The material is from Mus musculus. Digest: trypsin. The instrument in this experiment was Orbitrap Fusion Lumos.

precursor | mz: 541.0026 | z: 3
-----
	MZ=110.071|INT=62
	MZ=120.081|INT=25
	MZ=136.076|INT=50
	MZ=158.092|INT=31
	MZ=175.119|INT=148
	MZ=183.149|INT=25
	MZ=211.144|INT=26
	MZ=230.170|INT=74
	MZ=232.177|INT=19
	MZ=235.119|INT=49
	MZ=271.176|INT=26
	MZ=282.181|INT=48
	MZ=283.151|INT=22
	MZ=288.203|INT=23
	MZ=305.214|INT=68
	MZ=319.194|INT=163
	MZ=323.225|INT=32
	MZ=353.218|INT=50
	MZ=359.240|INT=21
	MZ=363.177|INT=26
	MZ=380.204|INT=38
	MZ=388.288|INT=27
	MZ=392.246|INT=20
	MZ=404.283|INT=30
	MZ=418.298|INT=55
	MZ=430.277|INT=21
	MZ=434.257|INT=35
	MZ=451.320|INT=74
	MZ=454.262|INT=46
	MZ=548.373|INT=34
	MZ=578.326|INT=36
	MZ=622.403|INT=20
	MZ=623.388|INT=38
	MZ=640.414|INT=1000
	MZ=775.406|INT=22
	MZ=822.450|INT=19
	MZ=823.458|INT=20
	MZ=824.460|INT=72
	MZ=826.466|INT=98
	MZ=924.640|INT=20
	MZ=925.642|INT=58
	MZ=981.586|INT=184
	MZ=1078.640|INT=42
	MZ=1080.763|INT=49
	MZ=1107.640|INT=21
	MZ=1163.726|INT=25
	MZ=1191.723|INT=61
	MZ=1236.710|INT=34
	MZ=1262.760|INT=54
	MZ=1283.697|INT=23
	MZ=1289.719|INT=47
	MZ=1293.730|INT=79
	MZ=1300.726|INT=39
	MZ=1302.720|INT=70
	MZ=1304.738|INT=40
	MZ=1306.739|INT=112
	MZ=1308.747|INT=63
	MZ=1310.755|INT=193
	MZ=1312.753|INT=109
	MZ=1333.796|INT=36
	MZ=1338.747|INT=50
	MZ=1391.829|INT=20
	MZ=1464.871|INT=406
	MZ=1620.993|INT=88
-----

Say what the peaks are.
| m/z | ion |
|---|---|
| 158.09 | y(1)-NH3 |
| 175.12 | y(1) |
| 271.18 | y(2)-NH3 |
| 282.18 | internal-PLA |
| 288.20 | y(2) |
| 305.21 | intact tag |
| 353.22 | internal-PLAA |
| 359.24 | y(3) |
| 430.28 | y(4) |
| 434.26 | b(1) |
| 623.39 | y(6)-NH3 |
| 640.41 | y(6) |
| 981.59 | b(3) |
| 1078.64 | b(4) |
| 1163.73 | a(5) |
| 1191.72 | b(5) |
| 1262.76 | b(6) |
| 1333.80 | b(7) |
| 1620.99 | p |

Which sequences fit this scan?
{"[TMTpro]-EK[TMTpro]DPLAALR": "99%"}

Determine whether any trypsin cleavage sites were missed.
Missed sites: 1, after K2.

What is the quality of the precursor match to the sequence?
The theoretical value, m/z 541.0025, yields a relative error of +0.2 ppm.